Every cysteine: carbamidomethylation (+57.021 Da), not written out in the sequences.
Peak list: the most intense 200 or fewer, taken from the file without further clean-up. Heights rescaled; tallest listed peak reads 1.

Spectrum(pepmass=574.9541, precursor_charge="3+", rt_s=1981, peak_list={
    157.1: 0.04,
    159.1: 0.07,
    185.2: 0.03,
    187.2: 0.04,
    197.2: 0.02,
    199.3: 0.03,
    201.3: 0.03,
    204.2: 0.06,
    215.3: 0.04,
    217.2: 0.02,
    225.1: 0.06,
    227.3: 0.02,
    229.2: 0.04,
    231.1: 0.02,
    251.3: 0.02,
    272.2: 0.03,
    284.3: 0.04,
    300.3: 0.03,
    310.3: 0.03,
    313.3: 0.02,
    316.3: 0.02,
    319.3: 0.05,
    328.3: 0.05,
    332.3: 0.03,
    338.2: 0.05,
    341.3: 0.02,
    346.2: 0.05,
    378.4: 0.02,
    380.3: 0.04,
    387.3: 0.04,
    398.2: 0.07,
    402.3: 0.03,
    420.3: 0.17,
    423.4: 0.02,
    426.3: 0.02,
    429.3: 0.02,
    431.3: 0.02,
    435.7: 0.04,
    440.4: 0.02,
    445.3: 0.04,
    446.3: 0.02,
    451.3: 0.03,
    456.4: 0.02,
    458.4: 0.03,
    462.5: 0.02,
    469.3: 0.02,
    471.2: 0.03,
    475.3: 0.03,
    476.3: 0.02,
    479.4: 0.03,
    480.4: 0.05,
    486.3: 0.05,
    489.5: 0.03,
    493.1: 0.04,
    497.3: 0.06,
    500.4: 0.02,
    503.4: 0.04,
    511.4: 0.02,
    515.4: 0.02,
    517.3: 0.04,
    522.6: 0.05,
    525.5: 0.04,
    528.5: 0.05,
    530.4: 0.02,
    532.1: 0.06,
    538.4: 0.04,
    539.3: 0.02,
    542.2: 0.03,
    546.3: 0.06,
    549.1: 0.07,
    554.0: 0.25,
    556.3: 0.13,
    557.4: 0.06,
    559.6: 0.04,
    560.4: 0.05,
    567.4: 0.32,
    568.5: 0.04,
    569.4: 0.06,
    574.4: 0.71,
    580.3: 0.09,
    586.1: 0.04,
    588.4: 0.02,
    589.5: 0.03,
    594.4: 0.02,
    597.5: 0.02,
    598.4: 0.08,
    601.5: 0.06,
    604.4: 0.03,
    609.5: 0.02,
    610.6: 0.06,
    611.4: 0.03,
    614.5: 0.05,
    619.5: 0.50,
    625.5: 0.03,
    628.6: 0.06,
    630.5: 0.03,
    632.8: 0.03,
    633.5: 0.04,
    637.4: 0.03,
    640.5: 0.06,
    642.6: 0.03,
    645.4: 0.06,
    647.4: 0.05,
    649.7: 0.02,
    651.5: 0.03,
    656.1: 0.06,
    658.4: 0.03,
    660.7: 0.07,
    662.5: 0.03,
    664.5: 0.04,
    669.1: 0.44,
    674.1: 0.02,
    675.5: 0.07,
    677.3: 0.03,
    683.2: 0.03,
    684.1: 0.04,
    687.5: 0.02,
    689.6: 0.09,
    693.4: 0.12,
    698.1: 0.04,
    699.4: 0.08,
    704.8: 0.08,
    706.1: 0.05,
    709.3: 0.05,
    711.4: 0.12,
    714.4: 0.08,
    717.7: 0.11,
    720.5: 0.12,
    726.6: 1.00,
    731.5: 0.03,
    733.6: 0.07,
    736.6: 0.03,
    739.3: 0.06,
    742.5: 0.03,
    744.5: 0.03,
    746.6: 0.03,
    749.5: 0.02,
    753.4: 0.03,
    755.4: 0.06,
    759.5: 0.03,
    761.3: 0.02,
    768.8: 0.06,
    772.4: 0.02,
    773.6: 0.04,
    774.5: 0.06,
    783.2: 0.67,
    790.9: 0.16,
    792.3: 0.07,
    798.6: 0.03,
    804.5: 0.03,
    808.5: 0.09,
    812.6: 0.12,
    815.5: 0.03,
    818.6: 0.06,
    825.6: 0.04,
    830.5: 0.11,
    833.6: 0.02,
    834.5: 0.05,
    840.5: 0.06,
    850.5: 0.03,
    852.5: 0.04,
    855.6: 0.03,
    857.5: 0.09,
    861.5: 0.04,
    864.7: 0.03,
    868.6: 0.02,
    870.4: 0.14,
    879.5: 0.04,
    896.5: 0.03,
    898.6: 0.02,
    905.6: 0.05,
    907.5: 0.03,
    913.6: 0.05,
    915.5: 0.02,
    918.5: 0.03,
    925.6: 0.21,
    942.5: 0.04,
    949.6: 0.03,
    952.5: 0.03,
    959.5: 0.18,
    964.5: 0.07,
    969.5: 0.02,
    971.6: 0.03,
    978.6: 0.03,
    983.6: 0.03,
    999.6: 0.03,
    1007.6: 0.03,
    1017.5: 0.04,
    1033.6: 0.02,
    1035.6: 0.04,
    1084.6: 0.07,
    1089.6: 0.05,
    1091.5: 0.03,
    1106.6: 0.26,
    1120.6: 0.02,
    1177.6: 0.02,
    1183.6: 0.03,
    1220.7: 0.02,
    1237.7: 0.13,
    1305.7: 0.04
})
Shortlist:
  SAIDVMFENDRLGQK [0.99]
Mods: none
Molecular formula: C73H119N21O25S
Calculated monoisotopic mass: 1721.8407 Da
Precursor mass error: -0.1 ppm
Intensity explained: 32%
Backbone bonds with an ion: 9 of 14
Observed mass: 1721.840 Da
Residues whose order the peaks leave open: S1-A2, N9-D10, R11-L12, G13-K15
Fragment matches:
y3 332.3
y5 601.5
y7 830.5
y8 959.5
y9 1106.6
y9^2 554.0
y10 1237.7
y10^2 619.5
y11^2 669.1
y12^2 726.6
y13^2 783.2
b2 159.1
b3 272.2
b4 387.3
b5 486.3
y6-NH3 699.4
y7-H2O 812.6
y12-H2O^2 717.7

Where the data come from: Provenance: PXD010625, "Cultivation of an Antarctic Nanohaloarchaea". The proteins had been digested by trypsin. Instrument for these spectra: Orbitrap Fusion Lumos. Fragment tolerance: 0.5 m/z.